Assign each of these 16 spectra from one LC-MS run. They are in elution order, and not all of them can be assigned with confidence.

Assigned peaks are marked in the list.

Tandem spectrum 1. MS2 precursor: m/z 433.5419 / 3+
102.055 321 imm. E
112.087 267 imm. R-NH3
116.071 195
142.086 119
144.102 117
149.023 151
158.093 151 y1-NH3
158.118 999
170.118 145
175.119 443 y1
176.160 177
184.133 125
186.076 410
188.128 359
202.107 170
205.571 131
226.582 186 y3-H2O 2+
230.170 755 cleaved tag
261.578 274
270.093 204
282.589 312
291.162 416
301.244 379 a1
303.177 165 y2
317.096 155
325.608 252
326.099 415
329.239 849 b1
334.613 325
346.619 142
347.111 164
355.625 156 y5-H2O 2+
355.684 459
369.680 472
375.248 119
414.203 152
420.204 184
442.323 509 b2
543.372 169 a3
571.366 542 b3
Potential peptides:
  [+229.1629]-VLEEEEQR with a calcium ion in place of two protons (+37.947 Da); the site is not settled (0.90)

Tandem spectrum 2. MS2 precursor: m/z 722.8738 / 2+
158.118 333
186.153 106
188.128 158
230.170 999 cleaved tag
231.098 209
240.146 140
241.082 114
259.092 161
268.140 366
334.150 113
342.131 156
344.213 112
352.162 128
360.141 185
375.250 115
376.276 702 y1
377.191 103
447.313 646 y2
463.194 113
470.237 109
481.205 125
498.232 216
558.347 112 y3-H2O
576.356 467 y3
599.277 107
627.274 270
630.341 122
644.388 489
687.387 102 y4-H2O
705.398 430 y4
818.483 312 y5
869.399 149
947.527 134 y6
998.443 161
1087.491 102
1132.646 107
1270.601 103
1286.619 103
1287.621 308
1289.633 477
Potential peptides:
  [+229.1629]-TEELEEAK[+229.1629] with a potassium ion in place of a proton (+37.956 Da); the site is not settled (0.90)

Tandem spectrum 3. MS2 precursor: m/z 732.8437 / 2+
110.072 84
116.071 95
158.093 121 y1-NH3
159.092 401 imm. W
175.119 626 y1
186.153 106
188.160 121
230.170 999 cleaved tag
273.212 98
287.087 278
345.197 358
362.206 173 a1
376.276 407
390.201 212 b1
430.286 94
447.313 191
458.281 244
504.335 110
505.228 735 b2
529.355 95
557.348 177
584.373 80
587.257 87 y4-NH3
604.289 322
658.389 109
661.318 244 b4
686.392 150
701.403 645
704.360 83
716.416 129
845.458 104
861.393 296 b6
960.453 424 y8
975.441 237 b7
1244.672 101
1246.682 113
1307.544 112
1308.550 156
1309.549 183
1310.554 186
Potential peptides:
  [+229.1629]-C[+57.0215]DVGAENWQ[+0.9840]R (0.98)

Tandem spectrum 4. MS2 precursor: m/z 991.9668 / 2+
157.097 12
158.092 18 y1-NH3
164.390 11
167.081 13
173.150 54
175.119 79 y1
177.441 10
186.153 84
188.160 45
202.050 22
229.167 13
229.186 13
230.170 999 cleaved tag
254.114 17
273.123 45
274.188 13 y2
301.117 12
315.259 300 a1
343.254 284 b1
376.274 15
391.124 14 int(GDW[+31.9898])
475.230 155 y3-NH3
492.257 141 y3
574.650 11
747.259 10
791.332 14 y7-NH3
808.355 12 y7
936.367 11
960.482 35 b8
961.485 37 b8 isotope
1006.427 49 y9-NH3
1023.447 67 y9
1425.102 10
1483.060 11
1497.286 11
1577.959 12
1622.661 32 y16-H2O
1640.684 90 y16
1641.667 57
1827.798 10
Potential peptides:
  [+229.1629]-LPSSSSGDQSGSGDW[+31.9898]VR (0.40)
  other (0.60)

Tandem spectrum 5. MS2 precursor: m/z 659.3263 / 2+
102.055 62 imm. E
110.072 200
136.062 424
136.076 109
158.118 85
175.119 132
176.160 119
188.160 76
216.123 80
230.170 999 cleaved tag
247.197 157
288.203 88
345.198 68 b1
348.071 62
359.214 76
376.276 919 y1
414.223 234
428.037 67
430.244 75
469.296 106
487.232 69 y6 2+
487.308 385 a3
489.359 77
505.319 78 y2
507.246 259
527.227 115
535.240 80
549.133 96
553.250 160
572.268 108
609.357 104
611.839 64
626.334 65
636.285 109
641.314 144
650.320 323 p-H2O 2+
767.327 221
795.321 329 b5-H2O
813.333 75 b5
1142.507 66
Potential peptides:
  [+229.1629]-DGLEMEK[+229.1629] and a calcium ion in place of two protons (+37.947 Da), position not fixed by the fragments (0.90)

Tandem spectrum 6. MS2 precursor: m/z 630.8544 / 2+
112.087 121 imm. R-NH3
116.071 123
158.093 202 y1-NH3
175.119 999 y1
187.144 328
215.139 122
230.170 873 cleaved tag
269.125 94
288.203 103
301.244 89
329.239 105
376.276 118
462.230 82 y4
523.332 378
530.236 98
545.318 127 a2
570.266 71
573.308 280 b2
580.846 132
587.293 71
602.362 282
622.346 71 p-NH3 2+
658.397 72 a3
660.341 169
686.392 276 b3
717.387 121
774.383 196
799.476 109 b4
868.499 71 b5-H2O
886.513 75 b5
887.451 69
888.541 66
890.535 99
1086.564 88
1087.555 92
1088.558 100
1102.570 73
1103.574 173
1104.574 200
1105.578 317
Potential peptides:
  [+229.1629]-DK[+100.0160]LLSAER (0.90)

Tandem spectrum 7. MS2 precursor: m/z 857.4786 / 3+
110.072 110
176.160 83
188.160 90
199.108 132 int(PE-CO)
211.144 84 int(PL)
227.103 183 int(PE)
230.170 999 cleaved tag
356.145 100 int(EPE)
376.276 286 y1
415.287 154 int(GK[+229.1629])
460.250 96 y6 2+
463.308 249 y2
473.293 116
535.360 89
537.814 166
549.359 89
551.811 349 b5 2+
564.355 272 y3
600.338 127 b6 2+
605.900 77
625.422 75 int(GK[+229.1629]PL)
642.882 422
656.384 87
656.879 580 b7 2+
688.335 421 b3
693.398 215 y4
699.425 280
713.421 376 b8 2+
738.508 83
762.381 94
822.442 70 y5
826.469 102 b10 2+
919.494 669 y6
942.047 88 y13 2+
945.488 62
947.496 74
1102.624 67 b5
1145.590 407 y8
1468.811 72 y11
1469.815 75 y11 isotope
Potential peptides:
  [+229.1629]-DK[+100.0160]DGK[+229.1629]PLLPEPEETSK[+229.1629] (0.70)
  other (0.30)

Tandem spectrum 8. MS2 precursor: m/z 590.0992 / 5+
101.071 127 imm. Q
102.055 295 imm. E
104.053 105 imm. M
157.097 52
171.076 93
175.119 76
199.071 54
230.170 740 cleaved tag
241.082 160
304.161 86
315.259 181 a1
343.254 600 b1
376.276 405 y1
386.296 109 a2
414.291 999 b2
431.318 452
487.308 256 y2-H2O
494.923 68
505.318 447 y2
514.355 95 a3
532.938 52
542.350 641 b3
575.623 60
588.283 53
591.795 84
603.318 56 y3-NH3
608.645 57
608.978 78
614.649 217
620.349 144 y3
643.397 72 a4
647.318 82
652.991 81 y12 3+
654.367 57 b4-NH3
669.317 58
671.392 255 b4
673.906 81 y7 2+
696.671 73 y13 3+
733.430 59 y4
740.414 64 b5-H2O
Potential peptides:
  [+229.1629]-LAQESTMDVENDK[+229.1629]QQLDEK[+229.1629], carrying a calcium ion in place of two protons (+37.947 Da) at an undetermined site (0.90)

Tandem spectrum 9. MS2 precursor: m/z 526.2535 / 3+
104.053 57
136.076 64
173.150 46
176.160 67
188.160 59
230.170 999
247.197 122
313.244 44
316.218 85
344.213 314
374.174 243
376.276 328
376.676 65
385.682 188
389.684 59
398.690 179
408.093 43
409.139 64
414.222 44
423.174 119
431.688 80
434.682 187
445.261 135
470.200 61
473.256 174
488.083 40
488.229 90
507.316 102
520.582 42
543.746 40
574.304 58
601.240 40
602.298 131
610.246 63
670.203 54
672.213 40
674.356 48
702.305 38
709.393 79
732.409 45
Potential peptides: unidentified

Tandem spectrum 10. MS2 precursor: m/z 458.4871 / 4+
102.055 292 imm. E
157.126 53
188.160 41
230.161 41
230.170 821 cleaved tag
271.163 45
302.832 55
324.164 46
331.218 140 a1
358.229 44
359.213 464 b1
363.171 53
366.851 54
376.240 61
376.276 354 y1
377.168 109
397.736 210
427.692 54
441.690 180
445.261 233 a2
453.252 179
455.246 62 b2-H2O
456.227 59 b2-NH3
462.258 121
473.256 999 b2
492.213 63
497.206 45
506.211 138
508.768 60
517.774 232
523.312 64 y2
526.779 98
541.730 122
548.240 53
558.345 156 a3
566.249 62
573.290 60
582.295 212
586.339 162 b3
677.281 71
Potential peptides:
  [+229.1629]-ENLEEEAIIM[+15.9949]K[+229.1629] and a calcium ion in place of two protons (+37.947 Da), position not fixed by the fragments (0.90)

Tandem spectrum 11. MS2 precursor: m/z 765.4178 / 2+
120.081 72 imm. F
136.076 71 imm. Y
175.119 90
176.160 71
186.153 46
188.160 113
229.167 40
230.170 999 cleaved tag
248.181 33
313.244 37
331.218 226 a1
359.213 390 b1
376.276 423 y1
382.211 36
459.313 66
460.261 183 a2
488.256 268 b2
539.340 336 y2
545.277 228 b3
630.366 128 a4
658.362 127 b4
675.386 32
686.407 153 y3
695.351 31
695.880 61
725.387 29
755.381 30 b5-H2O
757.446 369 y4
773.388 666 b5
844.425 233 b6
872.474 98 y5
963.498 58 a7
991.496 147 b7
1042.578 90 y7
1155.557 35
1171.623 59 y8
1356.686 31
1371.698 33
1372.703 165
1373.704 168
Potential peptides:
  [+229.1629]-EEGLN[+0.9840]AFYK[+229.1629] (0.99)

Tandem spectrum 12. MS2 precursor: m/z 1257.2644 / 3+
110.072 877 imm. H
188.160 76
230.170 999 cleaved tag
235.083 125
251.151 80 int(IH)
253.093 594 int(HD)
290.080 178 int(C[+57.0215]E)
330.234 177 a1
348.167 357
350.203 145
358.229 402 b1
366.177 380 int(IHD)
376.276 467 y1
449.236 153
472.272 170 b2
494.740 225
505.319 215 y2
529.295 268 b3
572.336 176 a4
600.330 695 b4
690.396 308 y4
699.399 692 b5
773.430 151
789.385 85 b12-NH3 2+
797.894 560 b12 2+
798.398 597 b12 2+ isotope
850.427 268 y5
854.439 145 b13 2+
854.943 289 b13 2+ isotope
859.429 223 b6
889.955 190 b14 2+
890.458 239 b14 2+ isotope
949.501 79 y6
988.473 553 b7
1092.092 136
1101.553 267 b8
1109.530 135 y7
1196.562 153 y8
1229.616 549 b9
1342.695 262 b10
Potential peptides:
  [+229.1629]-QNGAVC[+57.0215]ELQIHDLAVEDTGEYSC[+57.0215]VC[+57.0215]GQEK[+229.1629] via the M+2 peak (0.99)

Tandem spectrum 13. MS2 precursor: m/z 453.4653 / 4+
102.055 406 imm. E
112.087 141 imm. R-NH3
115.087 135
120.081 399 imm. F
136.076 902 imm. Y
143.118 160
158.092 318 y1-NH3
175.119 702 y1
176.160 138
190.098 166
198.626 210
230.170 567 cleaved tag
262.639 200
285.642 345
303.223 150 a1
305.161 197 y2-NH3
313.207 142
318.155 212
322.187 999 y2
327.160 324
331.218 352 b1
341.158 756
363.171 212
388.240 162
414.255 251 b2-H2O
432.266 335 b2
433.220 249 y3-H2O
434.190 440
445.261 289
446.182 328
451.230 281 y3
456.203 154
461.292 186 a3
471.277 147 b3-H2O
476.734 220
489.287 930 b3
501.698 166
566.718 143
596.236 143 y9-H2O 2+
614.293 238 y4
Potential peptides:
  [+229.1629]-TTGLEEGIEYEFR with a calcium ion in place of two protons (+37.947 Da); the site is not settled (0.90)

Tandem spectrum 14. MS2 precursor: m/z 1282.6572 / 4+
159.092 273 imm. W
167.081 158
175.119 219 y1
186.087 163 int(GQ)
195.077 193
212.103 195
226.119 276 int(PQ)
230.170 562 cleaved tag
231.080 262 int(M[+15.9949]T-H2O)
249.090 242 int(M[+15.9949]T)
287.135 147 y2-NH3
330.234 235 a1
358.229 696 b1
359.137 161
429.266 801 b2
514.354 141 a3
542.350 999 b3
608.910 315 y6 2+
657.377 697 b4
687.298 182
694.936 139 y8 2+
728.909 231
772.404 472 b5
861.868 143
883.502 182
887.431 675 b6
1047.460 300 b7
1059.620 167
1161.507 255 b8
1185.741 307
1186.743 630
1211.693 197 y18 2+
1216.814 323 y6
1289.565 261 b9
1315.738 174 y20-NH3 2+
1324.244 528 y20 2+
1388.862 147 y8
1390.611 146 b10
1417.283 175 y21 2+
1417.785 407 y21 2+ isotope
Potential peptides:
  [+229.1629]-QAIDDDC[+57.0215]NQTGQM[+15.9949]TAGLLDWPQGTFASQVTLEGDK[+229.1629]VK[+229.1629]VER via the M+2 peak (0.85)
  other (0.15)

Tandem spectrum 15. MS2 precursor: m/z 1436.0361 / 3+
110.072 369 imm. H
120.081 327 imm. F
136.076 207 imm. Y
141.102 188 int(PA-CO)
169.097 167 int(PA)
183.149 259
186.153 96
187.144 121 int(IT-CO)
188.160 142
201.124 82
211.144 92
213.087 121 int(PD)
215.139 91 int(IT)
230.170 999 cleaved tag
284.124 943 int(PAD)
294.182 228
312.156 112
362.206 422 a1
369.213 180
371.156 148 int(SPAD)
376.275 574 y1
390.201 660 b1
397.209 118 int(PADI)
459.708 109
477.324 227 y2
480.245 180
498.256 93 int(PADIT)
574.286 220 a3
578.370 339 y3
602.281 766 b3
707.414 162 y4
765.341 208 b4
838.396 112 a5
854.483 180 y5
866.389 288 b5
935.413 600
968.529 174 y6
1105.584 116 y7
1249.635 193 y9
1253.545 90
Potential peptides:
  [+229.1629]-C[+57.0215]PDYTC[+57.0215]P[+15.9949]ITFSSPADITILLDSSASVGSHNFETTK[+229.1629] (0.20)
  [+229.1629]-C[+57.0215]PDYTC[+57.0215]PITFSSP[+15.9949]ADITILLDSSASVGSHNFETTK[+229.1629] (0.15)
  other (0.65)

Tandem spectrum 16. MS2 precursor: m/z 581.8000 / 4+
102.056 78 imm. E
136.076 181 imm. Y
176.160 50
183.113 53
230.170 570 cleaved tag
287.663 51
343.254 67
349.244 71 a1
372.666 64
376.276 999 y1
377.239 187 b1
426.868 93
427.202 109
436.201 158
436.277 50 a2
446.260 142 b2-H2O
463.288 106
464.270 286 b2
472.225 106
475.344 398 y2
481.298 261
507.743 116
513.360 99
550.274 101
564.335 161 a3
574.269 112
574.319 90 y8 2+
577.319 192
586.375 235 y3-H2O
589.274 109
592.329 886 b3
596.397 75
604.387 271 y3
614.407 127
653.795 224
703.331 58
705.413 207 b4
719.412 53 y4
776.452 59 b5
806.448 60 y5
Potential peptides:
  [+229.1629]-FSQLAEAYEVLSDEVK[+229.1629] plus a calcium ion in place of two protons (+37.947 Da), site not determined (0.90)

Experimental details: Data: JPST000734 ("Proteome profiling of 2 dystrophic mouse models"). Derived from Mus musculus. Sample conditions: strain: C57BL/6 background; material: tibialis anterior muscle; health: mixed: healthy and Duchenne muscular dystrophy models; time: 16 weeks of age; multiplexed genotypes: wild type, mdx, mdx52 (3 mice each); fraction: IEF fraction 23. Proteolytic enzyme: trypsin. The fragmentation method was HCD, and the measurements were made on Q Exactive.